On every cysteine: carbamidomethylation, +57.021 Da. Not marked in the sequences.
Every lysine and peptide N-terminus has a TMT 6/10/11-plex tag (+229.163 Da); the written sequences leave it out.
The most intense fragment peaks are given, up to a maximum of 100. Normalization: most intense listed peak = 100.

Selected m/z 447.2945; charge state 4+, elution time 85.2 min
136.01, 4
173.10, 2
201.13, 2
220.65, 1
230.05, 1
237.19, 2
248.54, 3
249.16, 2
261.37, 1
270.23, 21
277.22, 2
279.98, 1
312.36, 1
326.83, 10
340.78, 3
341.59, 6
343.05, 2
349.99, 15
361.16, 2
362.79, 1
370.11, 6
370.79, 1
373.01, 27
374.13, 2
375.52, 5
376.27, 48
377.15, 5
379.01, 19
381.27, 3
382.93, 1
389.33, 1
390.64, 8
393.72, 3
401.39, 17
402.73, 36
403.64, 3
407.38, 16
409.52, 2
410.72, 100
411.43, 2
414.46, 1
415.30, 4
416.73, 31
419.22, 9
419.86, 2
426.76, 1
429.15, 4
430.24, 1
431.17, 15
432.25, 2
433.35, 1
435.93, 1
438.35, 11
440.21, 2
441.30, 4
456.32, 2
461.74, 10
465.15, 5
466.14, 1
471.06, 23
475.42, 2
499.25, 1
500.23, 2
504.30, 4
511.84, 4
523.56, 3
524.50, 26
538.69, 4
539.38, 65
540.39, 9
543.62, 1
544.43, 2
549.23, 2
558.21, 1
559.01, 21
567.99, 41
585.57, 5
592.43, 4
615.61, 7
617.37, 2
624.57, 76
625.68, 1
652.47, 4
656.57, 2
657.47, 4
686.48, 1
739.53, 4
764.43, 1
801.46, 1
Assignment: HKLPLSLYK [very high, 98%]
Mods: only the fixed ones
Formula: C77[13C]12H147N16[15N]3O18
Theoretical neutral mass: 1785.1485 Da
Precursor error: +0.2 ppm
Explained intensity: 53%
Cleavages seen: 5 of 8
Source protein: Nucleolar complex protein 4 homolog (NOC4L, Q9BVI4)
Annotated peaks:
376.27 → y1+
539.38 → y2+
270.23 → y2++
652.47 → y3+
326.83 → y3++
739.53 → y4+
475.42 → y6++
419.22 → b3++
524.50 → b5++
349.99 → b5+++
567.99 → b6++
379.01 → b6+++
624.57 → b7++
416.73 → b7+++
471.06 → b8+++
559.01 → b6-H2O++
136.01 → imm Y
377.15 → y1+ isotope
540.39 → y2+ isotope

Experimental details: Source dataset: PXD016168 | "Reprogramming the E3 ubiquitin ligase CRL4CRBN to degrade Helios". This one is from Homo sapiens. Sample details: run type: fraction series; strain: Jurkat; material: cells; health: T-cell acute lymphoblastic leukemia cell line; time: 4 hours; tmt channels: vehicle (DMSO) x3, ALV1 1 µM, ALV2 1 µM; fraction: 8. The peptides result from digestion with trypsin. Which instrument and fragmentation? Orbitrap Fusion Lumos and CID. Fragment m/z values are accurate only to about 0.5.